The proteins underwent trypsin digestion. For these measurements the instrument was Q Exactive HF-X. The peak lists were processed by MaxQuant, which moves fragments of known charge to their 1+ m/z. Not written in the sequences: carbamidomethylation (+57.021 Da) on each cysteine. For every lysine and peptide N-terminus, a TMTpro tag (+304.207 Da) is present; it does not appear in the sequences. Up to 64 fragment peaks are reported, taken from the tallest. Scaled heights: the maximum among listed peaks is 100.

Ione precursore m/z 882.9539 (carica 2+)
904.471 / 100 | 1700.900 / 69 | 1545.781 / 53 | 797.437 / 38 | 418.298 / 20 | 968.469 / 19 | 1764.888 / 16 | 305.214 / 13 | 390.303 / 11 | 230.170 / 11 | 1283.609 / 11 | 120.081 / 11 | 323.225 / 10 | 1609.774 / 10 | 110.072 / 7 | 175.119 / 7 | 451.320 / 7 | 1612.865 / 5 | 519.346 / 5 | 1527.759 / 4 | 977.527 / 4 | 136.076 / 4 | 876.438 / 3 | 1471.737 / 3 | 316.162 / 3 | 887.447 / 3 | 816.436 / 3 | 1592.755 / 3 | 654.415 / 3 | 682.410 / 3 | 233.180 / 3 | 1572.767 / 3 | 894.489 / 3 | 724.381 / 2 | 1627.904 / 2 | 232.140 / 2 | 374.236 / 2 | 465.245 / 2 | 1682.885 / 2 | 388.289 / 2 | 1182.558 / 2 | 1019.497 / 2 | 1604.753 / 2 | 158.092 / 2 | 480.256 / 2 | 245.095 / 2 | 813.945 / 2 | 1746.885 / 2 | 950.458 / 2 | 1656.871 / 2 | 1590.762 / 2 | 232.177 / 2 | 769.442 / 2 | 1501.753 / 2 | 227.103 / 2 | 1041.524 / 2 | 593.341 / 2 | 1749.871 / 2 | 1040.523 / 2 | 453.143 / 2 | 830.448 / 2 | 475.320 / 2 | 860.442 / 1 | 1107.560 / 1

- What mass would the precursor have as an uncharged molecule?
  1763.893 Da, calculated as (m/z − 1.00728) × 2.

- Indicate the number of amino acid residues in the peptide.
  Residues: 12.

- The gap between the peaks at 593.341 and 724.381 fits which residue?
  Spacing 131.040 -> methionine (M), residue mass 131.040.

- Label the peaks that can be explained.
  904.471 (y8-CH4SO+), 797.437 (b4+), 418.298 (b1+), 968.469 (y8+), 1764.888 (p+), 305.214 (cleaved tag), 390.303 (a1+), 1283.609 (y11-CH4SO+), 120.081 (imm. F), 175.119 (y1+), 519.346 (b2+), 977.527 (b6-CH4SO+), 136.076 (imm. Y), 316.162 (y3-NH3+), 654.415 (a3+), 682.410 (b3+), 1572.767 (b11-H2O+), 894.489 (b5+), 724.381 (y6+), 232.140 (y2+), 1182.558 (y10-CH4SO+), 1019.497 (y9-CH4SO+), 158.092 (y1-NH3+), 480.256 (y4+), 950.458 (y8-H2O+), 769.442 (a4+), 1041.524 (b6+), 593.341 (y5+)

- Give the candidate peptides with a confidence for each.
  ITYDPM[Oxidation]MLFTGR, probability 99%

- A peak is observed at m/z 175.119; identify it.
  mz=175.119; ion=y1+; description=the last residue (R), charge 1+